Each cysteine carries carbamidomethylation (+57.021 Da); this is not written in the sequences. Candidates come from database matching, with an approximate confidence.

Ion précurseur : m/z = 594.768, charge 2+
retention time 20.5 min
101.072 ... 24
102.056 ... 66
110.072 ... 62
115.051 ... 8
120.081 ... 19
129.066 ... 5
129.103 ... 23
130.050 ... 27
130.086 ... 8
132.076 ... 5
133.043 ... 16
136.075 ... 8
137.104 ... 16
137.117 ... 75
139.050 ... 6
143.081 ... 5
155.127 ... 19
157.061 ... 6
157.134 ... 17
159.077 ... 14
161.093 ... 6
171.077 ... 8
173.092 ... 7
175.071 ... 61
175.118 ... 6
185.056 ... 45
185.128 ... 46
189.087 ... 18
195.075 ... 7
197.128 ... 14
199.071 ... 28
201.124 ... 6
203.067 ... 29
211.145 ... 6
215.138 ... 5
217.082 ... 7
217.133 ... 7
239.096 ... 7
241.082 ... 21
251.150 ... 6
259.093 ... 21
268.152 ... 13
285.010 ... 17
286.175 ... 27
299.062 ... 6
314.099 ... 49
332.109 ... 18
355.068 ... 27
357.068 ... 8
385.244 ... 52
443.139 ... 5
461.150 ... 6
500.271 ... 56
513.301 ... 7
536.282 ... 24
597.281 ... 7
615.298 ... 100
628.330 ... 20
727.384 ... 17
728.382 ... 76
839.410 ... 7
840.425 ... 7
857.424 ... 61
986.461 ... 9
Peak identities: 185.128 [y1 +R[Label:13C(6)15N(4)]], 286.175 [y2 +T], 385.244 [y3 +V], 500.271 [y4 +D], 615.298 [y5 +D], 728.382 [y6 +I], 857.424 [y7 +E], 986.461 [y8 +E], 203.067 [b2 +DS], 332.109 [b3 +E], 461.150 [b4 +E], 597.281 [y5-H2O], 839.410 [y7-H2O], 185.056 [b2-H2O], 314.099 [b3-H2O], 443.139 [b4-H2O], 175.071 [a2], 189.087 [internal-SE-CO], 199.071 [internal-SE-H2O], 201.124 [internal-VT], 217.082 [internal-SE], 241.082 [internal-EE-H2O], 259.093 [internal-EE], 102.056 [E immonium]
What it could be: {"DSEEIDDVTR[Label:13C(6)15N(4)]": "very high"}
Modified residues: a heavy SILAC label on R10
Chemical formula: C40[13C]6H75N9[15N]4O23
Theoretical neutral mass: 1187.5181 Da
Share of listed intensity explained: 58%
Bonds covered: 8 of 9
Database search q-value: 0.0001
Protein: RNA-binding motif protein, X-linked 2 (RBMX2, Q9Y388)
Measured neutral mass: 1187.521 Da
Stretches of unproven order: D1-S2

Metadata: Origin (species): Homo sapiens. Conditions of this sample: strain: HEK293T; material: nuclear extract pull-down; extract: mononucleosome pull-down, in-gel digest; bait: H2AK119ub1 mononucleosome and unmodified H2A mononucleosome mixed. Peptides were produced with trypsin as the protease. Recorded with HCD fragmentation (instrument: Q Exactive).